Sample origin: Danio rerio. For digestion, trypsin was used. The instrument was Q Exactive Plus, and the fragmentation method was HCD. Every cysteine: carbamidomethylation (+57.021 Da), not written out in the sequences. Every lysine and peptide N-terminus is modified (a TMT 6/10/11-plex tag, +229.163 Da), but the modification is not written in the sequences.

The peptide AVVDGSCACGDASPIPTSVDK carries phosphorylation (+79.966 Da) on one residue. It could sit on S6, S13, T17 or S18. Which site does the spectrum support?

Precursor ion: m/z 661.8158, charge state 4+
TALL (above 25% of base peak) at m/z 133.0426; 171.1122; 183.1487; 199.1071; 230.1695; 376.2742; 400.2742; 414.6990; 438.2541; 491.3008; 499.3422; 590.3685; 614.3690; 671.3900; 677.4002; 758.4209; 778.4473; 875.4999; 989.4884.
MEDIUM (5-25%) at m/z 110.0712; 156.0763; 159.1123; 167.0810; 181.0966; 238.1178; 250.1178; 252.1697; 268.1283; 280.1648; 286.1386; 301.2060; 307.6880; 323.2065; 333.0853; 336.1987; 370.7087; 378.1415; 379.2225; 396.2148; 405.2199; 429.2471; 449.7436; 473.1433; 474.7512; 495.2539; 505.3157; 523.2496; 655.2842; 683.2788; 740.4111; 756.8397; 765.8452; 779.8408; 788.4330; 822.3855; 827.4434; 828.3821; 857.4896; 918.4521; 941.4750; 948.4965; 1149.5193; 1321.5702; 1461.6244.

The modification lies on S13, hence AVVDGSCACGDAS(ph)PIPTSVDK. y6++ at 438.2541, y5 at 778.4473 and y6 at 875.4999 can be matched with the modification on S13, but not with it on T17. S13, not S18, is consistent with y6++ at 438.2541, y4 at 677.4002 and y6 at 875.4999. What is seen for b6 at 758.4209, b7 at 918.4521 and b8 at 989.4884 fits S13 and does not fit S6.

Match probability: 99%
Ions assigned:
376.2742  y1
491.3008  y2
590.3685  y3
677.4002  y4
778.4473  y5
875.4999  y6
438.2541  y6++
828.3821  y13++
301.2060  b1
400.2742  b2
499.3422  b3
614.3690  b4
671.3900  b5
758.4209  b6
918.4521  b7
989.4884  b8
1149.5193  b9
1321.5702  b11
857.4896  y6-H2O
429.2471  y6-H2O++
740.4111  b6-H2O
1461.6244  b13-H3PO4
171.1122  int(PT-CO)
181.0966  int(PT-H2O)
199.1071  int(PT)
268.1283  int(PTS-H2O)
286.1386  int(PTS)
333.0853  int(CGD)
378.1415  int(S(ph)PI)
133.0426  C(cam) immonium
230.1695  whole tag